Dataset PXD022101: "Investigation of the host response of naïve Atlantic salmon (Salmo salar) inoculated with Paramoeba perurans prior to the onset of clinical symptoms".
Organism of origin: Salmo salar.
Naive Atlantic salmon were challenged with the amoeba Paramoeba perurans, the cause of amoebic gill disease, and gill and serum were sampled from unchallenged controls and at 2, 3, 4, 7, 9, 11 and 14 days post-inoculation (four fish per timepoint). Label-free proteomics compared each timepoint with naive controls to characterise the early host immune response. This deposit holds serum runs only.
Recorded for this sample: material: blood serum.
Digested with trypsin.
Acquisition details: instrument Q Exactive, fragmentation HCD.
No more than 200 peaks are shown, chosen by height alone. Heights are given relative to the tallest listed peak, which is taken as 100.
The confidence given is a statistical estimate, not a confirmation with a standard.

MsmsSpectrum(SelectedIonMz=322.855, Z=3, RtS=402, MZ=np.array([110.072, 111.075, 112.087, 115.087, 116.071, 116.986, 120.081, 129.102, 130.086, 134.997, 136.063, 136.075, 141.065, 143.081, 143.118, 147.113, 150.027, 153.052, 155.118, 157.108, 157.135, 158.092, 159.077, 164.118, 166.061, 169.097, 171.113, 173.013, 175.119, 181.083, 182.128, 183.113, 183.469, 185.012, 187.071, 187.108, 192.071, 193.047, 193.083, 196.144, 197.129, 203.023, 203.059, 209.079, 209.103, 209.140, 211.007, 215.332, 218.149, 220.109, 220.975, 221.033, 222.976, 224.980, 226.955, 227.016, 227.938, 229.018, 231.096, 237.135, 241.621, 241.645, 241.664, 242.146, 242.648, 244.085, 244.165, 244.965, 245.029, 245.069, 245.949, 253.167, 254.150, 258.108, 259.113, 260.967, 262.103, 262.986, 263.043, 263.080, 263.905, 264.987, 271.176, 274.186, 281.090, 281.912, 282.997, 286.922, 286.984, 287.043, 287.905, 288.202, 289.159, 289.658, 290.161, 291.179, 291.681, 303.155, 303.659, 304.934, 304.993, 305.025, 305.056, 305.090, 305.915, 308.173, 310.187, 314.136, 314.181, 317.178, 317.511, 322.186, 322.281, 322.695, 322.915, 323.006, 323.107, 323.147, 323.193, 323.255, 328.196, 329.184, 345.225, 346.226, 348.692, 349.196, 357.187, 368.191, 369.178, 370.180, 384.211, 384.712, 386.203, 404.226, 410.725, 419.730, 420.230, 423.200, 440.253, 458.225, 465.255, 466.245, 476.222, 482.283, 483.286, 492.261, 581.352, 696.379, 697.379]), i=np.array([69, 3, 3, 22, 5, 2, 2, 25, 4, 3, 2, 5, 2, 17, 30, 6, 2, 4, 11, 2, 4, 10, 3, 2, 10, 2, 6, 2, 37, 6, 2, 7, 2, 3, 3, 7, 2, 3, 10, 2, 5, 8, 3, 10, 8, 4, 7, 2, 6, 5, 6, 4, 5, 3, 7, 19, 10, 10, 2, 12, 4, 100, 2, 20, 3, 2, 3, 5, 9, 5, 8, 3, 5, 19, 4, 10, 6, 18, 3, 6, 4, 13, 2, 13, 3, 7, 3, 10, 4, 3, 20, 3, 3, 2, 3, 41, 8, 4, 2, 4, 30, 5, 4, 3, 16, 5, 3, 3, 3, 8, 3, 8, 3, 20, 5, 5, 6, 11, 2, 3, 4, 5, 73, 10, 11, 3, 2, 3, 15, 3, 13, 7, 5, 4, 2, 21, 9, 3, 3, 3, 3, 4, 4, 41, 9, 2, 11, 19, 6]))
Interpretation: KAADVHAVR [confident, 99%]
Chemical formula: C41H71N15O12; Monoisotopic mass: 965.5407 Da; Explained intensity: 57%; Bonds covered: 8 of 8; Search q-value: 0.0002; Neutral mass: 965.543 Da; Residues the ladder does not order: none
Annotation:
175.119	y1
274.186	y2
345.225	y3
482.283	y4
241.645	y4(2+)
581.352	y5
291.179	y5(2+)
696.379	y6
348.692	y6(2+)
384.211	y7(2+)
419.730	y8(2+)
271.176	b3
386.203	b4
157.108	y1-H2O
158.092	y1-NH3
328.196	y3-NH3
465.255	y4-NH3
410.725	y8-H2O(2+)
182.128	b2-H2O
183.113	b2-NH3
253.167	b3-H2O
254.150	b3-NH3
368.191	b4-H2O
369.178	b4-NH3
303.155	b6-NH3(2+)
317.178	prec-NH3(3+)
115.087	internal-AA-CO
143.081	internal-AA
143.118	internal-AV-CO
159.077	internal-AD-CO
171.113	internal-AV
187.071	internal-AD
209.103	internal-HA
209.140	internal-VH-CO
237.135	internal-VH
258.108	internal-AAD
308.173	internal-VHA
423.200	internal-ADVH
110.072	immonium H
112.087	immonium R-NH3
111.075	immonium H+i
242.146	y4(2+)+i
242.648	y4(2+)+2i
259.113	internal-AAD+i
291.681	y5(2+)+i
303.659	b6-NH3(2+)+i
317.511	prec-NH3(3+)+i
346.226	y3+i
349.196	y6(2+)+i
370.180	b4-NH3+i
384.712	y7(2+)+i
420.230	y8(2+)+i
483.286	y4+i
697.379	y6+i